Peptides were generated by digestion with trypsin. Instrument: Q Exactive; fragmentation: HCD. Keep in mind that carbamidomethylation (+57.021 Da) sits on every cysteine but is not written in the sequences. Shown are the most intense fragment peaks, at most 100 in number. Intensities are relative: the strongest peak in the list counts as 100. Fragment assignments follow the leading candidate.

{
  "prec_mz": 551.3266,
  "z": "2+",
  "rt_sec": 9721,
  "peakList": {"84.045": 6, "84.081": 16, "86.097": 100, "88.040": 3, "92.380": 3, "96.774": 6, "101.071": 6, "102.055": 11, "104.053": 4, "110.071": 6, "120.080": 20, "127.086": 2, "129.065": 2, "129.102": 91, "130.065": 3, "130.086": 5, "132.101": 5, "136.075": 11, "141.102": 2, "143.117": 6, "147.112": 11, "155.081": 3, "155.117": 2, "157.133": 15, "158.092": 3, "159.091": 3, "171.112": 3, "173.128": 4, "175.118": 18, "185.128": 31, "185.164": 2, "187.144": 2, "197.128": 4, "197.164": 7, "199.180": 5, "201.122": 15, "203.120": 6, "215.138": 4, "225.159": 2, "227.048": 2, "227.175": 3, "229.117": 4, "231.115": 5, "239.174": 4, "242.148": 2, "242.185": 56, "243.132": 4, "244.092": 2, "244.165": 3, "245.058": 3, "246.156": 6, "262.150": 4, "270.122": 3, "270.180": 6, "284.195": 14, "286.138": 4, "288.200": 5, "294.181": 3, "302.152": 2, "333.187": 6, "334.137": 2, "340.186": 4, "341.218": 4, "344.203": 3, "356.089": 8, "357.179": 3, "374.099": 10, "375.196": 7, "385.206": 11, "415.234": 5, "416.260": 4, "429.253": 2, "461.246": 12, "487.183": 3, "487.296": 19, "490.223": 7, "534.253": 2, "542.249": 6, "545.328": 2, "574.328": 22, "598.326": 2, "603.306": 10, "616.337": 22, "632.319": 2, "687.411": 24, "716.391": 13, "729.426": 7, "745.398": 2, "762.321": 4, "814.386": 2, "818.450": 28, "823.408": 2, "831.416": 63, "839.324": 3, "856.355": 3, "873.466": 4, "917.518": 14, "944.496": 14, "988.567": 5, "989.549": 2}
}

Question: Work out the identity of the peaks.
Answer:
mz,ion
175.118,y1 +R
262.150,y2 +S
333.187,y3 +A
461.246,y4 +Q
574.328,y5 +L
687.411,y6 +L
818.450,y7 +M
917.518,y8 +V
185.128,b2 +LA
284.195,b3 +V
415.234,b4 +M
158.092,y1-NH3
157.133,a2
302.152,int(AVM)
84.045,immonium Q-NH3
86.097,immonium L/I
101.071,immonium Q
104.053,immonium M

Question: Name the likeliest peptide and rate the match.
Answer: LAVMLLQASR
Est. probability: 99%
Runners-up: nothing close

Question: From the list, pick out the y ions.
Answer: y1, y2, y3, y4, y5, y6, y7 and y8.